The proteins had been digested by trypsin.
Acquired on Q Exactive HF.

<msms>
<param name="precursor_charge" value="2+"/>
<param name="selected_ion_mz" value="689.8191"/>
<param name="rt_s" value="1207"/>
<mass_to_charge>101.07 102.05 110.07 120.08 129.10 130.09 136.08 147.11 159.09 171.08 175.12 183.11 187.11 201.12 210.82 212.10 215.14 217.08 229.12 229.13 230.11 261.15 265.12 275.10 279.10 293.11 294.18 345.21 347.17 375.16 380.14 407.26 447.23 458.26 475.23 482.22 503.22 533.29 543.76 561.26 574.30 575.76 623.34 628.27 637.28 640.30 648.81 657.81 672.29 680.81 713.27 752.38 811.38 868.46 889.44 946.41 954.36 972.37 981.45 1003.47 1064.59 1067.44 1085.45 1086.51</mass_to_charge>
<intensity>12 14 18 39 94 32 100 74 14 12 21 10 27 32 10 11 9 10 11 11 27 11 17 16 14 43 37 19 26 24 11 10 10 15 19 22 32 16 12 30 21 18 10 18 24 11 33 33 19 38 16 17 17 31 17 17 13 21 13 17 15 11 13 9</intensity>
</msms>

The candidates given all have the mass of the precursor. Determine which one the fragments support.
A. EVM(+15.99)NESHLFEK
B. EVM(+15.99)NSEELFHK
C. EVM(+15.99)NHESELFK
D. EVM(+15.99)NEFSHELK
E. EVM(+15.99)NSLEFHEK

It is C, EVM(+15.99)NHESELFK.

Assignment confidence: confident, 99%
What each peak is: 147.11 = y1; 294.18 = y2; 407.26 = y3; 623.34 = y5; 752.38 = y6; 889.44 = y7; 575.76 = y9++; 229.12 = b2; 972.37 = b8; 1085.45 = b9; 129.10 = y1-H2O; 130.09 = y1-NH3; 1086.51 = y9-CH4SO; 543.76 = y9-CH4SO++; 954.36 = b8-H2O; 1067.44 = b9-H2O; 102.05 = a1; 201.12 = a2; 657.81 = parent-CH4SO++; 680.81 = parent-H2O++; 110.07 = imm. H; 120.08 = imm. F